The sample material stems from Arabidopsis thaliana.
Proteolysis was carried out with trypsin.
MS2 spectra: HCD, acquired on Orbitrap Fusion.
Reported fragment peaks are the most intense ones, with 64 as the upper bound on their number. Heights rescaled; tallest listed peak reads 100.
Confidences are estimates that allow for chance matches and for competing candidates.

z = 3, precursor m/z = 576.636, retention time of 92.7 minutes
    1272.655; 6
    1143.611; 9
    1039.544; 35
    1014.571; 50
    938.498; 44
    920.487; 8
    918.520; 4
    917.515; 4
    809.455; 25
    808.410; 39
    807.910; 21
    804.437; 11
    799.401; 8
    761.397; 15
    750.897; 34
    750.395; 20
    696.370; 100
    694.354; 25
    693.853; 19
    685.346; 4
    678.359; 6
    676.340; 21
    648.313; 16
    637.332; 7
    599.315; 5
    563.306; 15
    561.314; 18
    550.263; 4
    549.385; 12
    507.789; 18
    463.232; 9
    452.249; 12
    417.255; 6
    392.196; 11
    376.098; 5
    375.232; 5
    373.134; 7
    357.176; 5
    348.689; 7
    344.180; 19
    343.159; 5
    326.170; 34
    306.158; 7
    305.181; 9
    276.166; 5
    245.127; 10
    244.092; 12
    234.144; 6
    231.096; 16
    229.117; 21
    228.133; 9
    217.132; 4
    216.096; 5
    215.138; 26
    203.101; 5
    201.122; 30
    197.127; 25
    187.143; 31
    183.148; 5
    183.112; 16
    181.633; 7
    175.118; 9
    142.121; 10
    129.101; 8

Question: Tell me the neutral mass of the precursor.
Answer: 1726.886 Da, from (m/z − 1.00728) × 3.

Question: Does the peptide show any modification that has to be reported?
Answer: No, nothing to report.

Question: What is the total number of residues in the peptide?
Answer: Its length is 14 residues.

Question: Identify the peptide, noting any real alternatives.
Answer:
#1 LDLNEEPLKDWVTR (confidence 0.99)

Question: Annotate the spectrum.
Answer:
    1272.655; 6 [y10]
    1143.611; 9 [y9]
    1039.544; 35 [none]
    1014.571; 50 [y8]
    938.498; 44 [none]
    920.487; 8 [none]
    918.520; 4 [y7 M+1]
    917.515; 4 [y7]
    809.455; 25 [none]
    808.410; 39 [y13++ M+1]
    807.910; 21 [y13++]
    804.437; 11 [y6]
    799.401; 8 [y13-NH3++]
    761.397; 15 [none]
    750.897; 34 [y12++ M+1]
    750.395; 20 [y12++]
    696.370; 100 [none]
    694.354; 25 [y11++ M+1]
    693.853; 19 [y11++]
    685.346; 4 [y11-NH3++]
    678.359; 6 [none]
    676.340; 21 [y5]
    648.313; 16 [none]
    637.332; 7 [none]
    599.315; 5 [none]
    563.306; 15 [y9-H2O++]
    561.314; 18 [y4]
    550.263; 4 [none]
    549.385; 12 [none]
    507.789; 18 [y8++]
    463.232; 9 [none]
    452.249; 12 [none]
    417.255; 6 [none]
    392.196; 11 [none]
    376.098; 5 [none]
    375.232; 5 [y3]
    373.134; 7 [NEE internal]
    357.176; 5 [LNE internal]
    348.689; 7 [none]
    344.180; 19 [none]
    343.159; 5 [DLN internal]
    326.170; 34 [none]
    306.158; 7 [none]
    305.181; 9 [none]
    276.166; 5 [y2]
    245.127; 10 [none]
    244.092; 12 [none]
    234.144; 6 [none]
    231.096; 16 [none]
    229.117; 21 [b2]
    228.133; 9 [none]
    217.132; 4 [none]
    216.096; 5 [none]
    215.138; 26 [none]
    203.101; 5 [none]
    201.122; 30 [a2]
    197.127; 25 [none]
    187.143; 31 [none]
    183.148; 5 [none]
    183.112; 16 [none]
    181.633; 7 [none]
    175.118; 9 [y1]
    142.121; 10 [none]
    129.101; 8 [none]